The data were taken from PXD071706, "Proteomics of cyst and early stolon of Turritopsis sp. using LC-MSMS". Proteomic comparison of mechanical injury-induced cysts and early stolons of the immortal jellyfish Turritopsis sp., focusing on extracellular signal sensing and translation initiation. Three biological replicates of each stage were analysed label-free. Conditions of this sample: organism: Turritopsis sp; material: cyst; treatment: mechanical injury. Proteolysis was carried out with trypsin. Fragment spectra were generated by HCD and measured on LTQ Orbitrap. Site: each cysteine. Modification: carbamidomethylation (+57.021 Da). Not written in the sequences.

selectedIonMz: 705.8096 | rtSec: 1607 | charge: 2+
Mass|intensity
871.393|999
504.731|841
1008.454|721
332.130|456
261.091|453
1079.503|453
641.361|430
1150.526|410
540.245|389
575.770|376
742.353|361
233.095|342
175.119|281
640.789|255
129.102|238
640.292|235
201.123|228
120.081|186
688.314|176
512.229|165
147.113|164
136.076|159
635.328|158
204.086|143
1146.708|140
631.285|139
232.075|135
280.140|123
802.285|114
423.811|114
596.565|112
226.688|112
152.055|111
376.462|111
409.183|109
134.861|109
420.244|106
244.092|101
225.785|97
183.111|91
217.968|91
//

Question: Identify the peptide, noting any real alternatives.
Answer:
1) MEAAHEEQYFR (secure, 99%)

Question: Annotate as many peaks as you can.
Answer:
F immonium 120.081
Y immonium 136.076
y1 175.119
a2 233.095
b2 261.091
int. AAH 280.140
b3 332.130
int. EAAH 409.183
y7++ 504.731
y8++ 540.245
y9++ 575.770
y10-H2O++ 631.285
y10++ 640.292
y10++ M+1 640.789
y5 742.353
y6 871.393
y7 1008.454
y8 1079.503
y9 1150.526

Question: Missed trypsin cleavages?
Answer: Zero.

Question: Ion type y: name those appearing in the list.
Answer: y1, y5, y6, y7, y8, y9 and y10.

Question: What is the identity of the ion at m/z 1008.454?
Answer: m/z 1008.454, ion y7, the last 7 residues (HEEQYFR), charge 1+.